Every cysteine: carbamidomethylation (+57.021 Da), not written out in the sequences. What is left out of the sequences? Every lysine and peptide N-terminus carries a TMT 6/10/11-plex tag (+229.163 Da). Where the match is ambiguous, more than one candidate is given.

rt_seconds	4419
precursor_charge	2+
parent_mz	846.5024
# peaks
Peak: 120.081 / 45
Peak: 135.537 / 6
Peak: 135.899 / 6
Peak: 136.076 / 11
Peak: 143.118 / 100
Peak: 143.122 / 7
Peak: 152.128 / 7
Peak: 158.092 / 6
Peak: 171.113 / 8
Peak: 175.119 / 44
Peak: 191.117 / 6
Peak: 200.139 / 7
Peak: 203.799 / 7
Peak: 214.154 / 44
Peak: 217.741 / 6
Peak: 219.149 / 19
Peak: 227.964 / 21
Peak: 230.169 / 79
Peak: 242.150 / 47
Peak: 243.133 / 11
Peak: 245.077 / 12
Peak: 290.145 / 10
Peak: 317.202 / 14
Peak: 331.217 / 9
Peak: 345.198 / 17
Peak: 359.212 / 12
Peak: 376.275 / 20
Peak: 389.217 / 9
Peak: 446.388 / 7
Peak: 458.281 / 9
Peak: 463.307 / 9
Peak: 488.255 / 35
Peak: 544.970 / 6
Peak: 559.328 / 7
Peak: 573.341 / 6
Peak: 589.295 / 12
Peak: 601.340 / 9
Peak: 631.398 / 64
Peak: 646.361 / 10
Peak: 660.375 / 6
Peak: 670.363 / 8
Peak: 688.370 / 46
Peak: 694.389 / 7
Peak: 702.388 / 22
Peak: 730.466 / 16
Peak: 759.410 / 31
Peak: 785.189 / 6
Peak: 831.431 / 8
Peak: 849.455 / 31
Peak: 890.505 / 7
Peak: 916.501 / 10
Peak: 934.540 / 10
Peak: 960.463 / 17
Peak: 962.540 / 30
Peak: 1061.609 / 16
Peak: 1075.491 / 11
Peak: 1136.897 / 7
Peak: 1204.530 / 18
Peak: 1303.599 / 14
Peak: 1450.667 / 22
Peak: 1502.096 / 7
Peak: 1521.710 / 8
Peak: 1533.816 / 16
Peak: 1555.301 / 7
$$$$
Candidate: EEITFLVPASK
How sure: 99%
Modifications: only the fixed ones; Chemical formula: C73[13C]8H132N14[15N]2O22; Theoretical neutral mass: 1690.9911 Da; Cleavages seen: 9 of 10; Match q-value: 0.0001; Source protein: P-element somatic inhibitor, isoform E (Psi, A0ACD4DAQ1); Protein positions: 427-437; Species: Drosophila melanogaster; Precursor neutral mass: 1690.990 Da
Ions assigned:
mz,ion
120.081,imm. F
230.169,whole tag
331.217,a1
359.212,b1
376.275,y1
463.307,y2
488.255,b2
573.341,a3
601.340,b3
631.398,y4
702.388,b4
730.466,y5
849.455,b5
934.540,a6
962.540,b6
1061.609,b7

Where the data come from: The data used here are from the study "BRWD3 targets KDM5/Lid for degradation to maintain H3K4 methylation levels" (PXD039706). The sample was obtained from Drosophila melanogaster. The sample: material: embryos; time: 18-24 h after egg laying; extract: anti-HA immunoprecipitation; mixed conditions: BRWD3-HA IP and Oregon-R control IP, 3 replicates each. Proteolysis: trypsin. Instrument used: Orbitrap Fusion. Fragmentation used: HCD.